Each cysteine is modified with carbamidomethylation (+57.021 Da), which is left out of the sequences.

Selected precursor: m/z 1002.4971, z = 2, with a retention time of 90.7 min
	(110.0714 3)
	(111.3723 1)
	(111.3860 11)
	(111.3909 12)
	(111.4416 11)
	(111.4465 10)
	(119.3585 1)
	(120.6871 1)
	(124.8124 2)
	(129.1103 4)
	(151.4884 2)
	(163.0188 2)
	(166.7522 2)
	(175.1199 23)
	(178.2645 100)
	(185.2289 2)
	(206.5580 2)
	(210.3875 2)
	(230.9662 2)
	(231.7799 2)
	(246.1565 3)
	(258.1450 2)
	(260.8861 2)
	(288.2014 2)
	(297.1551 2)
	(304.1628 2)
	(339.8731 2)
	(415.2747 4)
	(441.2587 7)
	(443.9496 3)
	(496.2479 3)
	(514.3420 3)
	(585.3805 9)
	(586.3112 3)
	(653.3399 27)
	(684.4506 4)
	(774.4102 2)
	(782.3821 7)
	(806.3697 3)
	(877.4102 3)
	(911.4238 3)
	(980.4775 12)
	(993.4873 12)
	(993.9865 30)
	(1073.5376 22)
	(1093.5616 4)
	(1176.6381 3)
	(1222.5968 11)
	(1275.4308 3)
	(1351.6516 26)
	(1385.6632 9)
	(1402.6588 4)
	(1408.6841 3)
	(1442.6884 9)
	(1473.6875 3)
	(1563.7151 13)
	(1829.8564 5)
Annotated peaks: y1 175.1199, y2 304.1628, y7 774.4102, y10 1093.5616, y11 1222.5968, y12 1351.6516, y14 1563.7151, b4 441.2587, b6 653.3399, b7 782.3821, b8 911.4238, b13 1402.6588, b14 1473.6875, b17 1829.8564, parent-H2O++ 993.4873, parent-NH3++ 993.9865
Top hit: IGNRPDEEFATATAQVER
Conf.: almost certain
Modifications: none
Molecular formula: C84H134N26O31
Explained intensity: 39%
Backbone bonds with an ion: 9 of 17
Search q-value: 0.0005
Organism: Rhizobium etli
Precursor neutral mass: 2002.980 Da
Stretches of unproven order: I1-R4, P5-D6, F9-T11, A12-T13, Q15-V16

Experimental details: Sample from Rhizobium etli CFN 42. The sample: strain: CFN42; material: bacteroids from root nodules; setting: symbiosis with Phaseolus vulgaris; time: 18 days post-inoculation. Protease used: trypsin. The instrument was LTQ, and the fragmentation method was HCD.